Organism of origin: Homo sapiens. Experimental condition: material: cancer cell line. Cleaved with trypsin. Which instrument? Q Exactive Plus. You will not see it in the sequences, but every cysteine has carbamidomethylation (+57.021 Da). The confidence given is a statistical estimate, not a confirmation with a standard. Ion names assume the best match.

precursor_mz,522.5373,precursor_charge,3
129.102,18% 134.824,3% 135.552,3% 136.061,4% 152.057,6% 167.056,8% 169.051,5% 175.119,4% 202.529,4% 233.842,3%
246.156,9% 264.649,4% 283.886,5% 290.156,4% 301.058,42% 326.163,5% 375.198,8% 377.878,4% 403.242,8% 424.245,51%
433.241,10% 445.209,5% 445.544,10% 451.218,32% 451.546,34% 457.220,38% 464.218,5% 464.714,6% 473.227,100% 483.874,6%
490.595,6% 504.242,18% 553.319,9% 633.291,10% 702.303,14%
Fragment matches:
175.119  y1
246.156  y2
264.649  b4^2+
375.198  y3
504.242  y4
633.291  y5
702.303  y6-H3PO4
Putative peptide: QRKDS[+79.9663]AS[+79.9663]EEEAR - 90%
Molecular formula: C54H94N20O30P2
Theoretical neutral mass: 1564.5920 Da
Mass error: -1.2 ppm
Bond coverage: 6 of 11
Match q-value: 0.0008
From protein: Cell growth-regulating nucleolar protein (LYAR, Q9NX58)
Stretches of unproven order: Q1-D4, S5-S7